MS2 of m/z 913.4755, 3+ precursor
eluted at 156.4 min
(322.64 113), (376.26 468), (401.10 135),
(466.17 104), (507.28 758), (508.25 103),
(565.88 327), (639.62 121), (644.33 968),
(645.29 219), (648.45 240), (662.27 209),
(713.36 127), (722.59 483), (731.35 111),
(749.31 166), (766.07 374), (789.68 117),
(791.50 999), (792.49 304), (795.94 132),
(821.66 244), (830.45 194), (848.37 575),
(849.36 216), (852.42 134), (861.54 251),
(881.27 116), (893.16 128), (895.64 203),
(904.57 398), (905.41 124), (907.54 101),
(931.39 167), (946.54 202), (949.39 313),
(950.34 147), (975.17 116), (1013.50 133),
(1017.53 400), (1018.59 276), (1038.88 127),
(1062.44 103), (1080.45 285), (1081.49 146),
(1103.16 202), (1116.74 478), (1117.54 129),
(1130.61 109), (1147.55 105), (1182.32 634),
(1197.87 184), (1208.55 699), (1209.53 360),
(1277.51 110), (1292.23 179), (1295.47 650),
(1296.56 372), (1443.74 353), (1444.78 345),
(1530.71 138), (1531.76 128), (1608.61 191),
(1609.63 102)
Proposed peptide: [TMT6plex]-DTSESVTMQSPTDILLFHMK[TMT6plex]
P(correct): 99%
Chemical formula: C114[13C]8H198N26[15N]2O38S2
Theoretical neutral mass: 2737.4072 Da
Mass error: -0.9 ppm
Bond coverage: 16 of 19
Species: Homo sapiens
Specificity: one end was not made by the enzyme
Order not fixed by the main ion series: S3-E4, P11-D13
Ions assigned: 322.64 -> y3++; 376.26 -> y1; 507.28 -> y2; 508.25 -> y2 isotope; 565.88 -> y7++; 644.33 -> y3; 645.29 -> y3 isotope; 648.45 -> b10++; 662.27 -> b4; 713.36 -> y10-H2O++; 722.59 -> y10++; 731.35 -> b5-H2O; 749.31 -> b5; 766.07 -> y11++; 791.50 -> y4; 792.49 -> y4 isotope; 795.94 -> b13-H2O++; 830.45 -> y12++ or b6-H2O; 848.37 -> b6; 849.36 -> b6 isotope; 852.42 -> b14-H2O++; 861.54 -> b14++; 895.64 -> y13++; 904.57 -> y5; 905.41 -> y5 isotope; 907.54 -> precursor-H2O+++; 931.39 -> b7-H2O; 949.39 -> b7; 950.34 -> b7 isotope; 1017.53 -> y6; 1018.59 -> y6 isotope; 1038.88 -> y16++ or b17-H2O++; 1062.44 -> b8-H2O; 1080.45 -> b8; 1081.49 -> b8 isotope; 1116.74 -> b18++; 1130.61 -> y7; 1147.55 -> y18++; 1182.32 -> b19++; 1197.87 -> y19++; 1208.55 -> b9; 1209.53 -> b9 isotope; 1277.51 -> b10-H2O; 1295.47 -> b10; 1296.56 -> b10 isotope; 1443.74 -> y10; 1444.78 -> y10 isotope; 1530.71 -> y11; 1531.76 -> y11 isotope; 1608.61 -> b13; 1609.63 -> b13 isotope

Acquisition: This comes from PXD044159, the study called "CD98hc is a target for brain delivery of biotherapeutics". Biological source: Homo sapiens. Digestion protease: trypsin. MS instrument: Orbitrap Fusion | fragmentation: CID. Fragment tolerance: 0.5 m/z.